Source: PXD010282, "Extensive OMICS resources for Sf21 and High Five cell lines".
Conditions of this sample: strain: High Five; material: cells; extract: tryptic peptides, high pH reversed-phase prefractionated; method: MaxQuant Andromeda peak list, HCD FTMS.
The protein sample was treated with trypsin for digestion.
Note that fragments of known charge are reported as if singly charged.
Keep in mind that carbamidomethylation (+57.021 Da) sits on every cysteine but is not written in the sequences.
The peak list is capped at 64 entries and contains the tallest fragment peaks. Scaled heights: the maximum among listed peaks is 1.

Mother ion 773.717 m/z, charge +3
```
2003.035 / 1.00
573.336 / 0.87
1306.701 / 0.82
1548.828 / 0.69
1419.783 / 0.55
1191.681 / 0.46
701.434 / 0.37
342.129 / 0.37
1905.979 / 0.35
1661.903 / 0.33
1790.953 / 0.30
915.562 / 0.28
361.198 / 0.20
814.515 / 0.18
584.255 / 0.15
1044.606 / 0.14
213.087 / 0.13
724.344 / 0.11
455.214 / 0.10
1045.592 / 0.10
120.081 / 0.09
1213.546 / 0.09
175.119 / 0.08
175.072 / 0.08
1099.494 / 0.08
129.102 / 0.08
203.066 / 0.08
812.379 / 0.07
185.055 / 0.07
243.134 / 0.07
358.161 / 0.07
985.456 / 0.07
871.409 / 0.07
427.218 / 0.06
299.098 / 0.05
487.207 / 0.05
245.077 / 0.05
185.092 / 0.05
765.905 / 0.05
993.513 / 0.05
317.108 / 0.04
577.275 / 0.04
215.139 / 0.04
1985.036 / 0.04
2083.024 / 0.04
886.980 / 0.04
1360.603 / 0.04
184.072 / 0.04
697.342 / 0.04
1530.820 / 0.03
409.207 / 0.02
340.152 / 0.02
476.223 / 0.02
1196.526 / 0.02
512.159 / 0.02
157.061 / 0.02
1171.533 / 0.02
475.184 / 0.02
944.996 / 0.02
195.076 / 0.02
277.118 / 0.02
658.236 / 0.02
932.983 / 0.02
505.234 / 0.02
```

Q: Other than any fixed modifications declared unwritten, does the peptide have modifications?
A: No.

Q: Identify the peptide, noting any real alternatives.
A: DSNPDEIEIDFETLKPSTLR
Chance of being right: 99%

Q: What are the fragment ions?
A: y17 = 2003.035; y5 = 573.336; y11 = 1306.701; y13 = 1548.828; y12 = 1419.783; y10 = 1191.681; y6 = 701.434; int. PDE = 342.129; y16 = 1905.979; y14 = 1661.903; y15 = 1790.953; y8 = 915.562; y7 = 814.515; int. PDEIE = 584.255; y9 = 1044.606; int. PD = 213.087; int. PDEI = 455.214; imm F = 120.081; y1 = 175.119; a2 = 175.072; b2 = 203.066; b2-H2O = 185.055; int. EI = 243.134; int. DEI = 358.161; b3-H2O = 299.098; int. DEIE = 487.207; int. DE = 245.077; int. PS = 185.092; y13-H2O^2+ = 765.905; y17-NH3^2+ = 993.513; b3 = 317.108; int. TL = 215.139; y17-H2O = 1985.036; y15-H2O^2+ = 886.980; int. PDEIEI = 697.342; y13-H2O = 1530.820; int. DEI-H2O = 340.152; b5-NH3 = 512.159; int. FE = 277.118; b6 = 658.236